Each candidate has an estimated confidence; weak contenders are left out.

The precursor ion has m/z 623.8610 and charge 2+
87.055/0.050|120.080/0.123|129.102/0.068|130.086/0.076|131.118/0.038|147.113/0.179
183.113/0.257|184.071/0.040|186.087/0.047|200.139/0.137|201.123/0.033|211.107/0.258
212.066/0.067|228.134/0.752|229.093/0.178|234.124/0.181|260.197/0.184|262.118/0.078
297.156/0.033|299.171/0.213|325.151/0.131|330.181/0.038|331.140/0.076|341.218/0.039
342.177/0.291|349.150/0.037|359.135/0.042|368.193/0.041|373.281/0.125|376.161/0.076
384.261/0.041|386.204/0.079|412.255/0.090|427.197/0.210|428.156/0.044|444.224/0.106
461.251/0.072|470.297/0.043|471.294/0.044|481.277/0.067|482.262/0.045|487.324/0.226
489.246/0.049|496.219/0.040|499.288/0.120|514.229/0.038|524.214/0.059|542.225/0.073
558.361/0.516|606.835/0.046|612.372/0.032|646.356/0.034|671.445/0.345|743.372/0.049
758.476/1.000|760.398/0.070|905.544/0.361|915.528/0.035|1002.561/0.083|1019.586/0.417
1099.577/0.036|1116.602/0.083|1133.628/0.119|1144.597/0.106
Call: LNNFSIANLLK (confidence 99%)
PTMs: none
Molecular formula: C57H95N15O16
Calculated monoisotopic mass: 1245.7081 Da
Precursor mass error: -0.5 ppm
Residues the ladder does not order: none
Marked peaks: imm N = 87.055 | imm F = 120.080 | y1-H2O = 129.102 | y1-NH3 = 130.086 | y1 = 147.113 | int(SI-H2O) = 183.113 | int(AN) = 186.087 | a2 = 200.139 | int(SI) = 201.123 | b2-NH3 = 211.107 | b2 = 228.134 | int(NN) = 229.093 | int(NF-CO) = 234.124 | y2 = 260.197 | int(NF) = 262.118 | int(IAN) = 299.171 | b3-NH3 = 325.151 | int(NFS-H2O) = 331.140 | int(NLL) = 341.218 | b3 = 342.177 | int(NFS) = 349.150 | y3 = 373.281 | int(NNF) = 376.161 | int(SIAN) = 386.204 | int(IANL) = 412.255 | a4 = 461.251 | y4-NH3 = 470.297 | y4 = 487.324 | b4 = 489.246 | y5 = 558.361 | y6 = 671.445 | b7-NH3 = 743.372 | y7 = 758.476 | b7 = 760.398 | y8 = 905.544 | y9-NH3 = 1002.561 | y9 = 1019.586 | y10-NH3 = 1116.602 | y10 = 1133.628

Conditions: Organism of origin: Prevotella intermedia ATCC 25611 = DSM 20706. Sample conditions: strain: ATCC 25611; medium: brain-heart infusion and tryptic soy broth with hemin, vitamin K and cysteine; time: 24 h growth. Enzymatic digestion was performed using trypsin. Tandem mass spectra were obtained on Orbitrap Fusion Lumos.